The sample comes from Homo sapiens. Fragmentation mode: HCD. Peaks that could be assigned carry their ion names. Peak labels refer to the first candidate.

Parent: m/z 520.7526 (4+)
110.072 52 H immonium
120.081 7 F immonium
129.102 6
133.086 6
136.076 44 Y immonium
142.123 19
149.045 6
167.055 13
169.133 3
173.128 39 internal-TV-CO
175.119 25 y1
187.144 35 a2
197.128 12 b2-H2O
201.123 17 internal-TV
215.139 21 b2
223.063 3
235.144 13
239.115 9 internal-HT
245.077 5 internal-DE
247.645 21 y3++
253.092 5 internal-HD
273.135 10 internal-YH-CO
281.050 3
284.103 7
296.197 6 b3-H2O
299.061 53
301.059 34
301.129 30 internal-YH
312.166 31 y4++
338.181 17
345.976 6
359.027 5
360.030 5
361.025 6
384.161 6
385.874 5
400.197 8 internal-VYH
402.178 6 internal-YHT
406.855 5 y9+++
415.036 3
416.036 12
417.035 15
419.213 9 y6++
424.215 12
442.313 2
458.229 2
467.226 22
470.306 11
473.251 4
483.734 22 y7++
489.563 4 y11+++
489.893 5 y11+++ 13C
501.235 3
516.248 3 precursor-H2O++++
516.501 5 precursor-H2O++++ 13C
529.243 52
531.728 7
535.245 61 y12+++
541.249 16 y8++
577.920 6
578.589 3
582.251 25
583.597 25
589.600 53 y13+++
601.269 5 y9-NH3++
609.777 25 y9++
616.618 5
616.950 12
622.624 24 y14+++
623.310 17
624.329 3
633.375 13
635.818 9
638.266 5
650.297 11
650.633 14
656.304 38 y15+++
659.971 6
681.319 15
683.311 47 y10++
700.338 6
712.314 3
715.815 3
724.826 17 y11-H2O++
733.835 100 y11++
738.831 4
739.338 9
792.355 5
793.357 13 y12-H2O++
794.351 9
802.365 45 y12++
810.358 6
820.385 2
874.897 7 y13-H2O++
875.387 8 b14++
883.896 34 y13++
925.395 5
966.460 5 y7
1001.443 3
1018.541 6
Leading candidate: ITVYHTFHDEVDEYRR (very strong)
Modified residues: none | Formula: C93H134N26O29 | Theoretical neutral mass: 2078.9810 Da | Error: +0.1 ppm | Bond coverage: 14 of 15 | Source protein: DNA-dependent metalloprotease SPRTN (SPRTN, Q9H040) | Species: Homo sapiens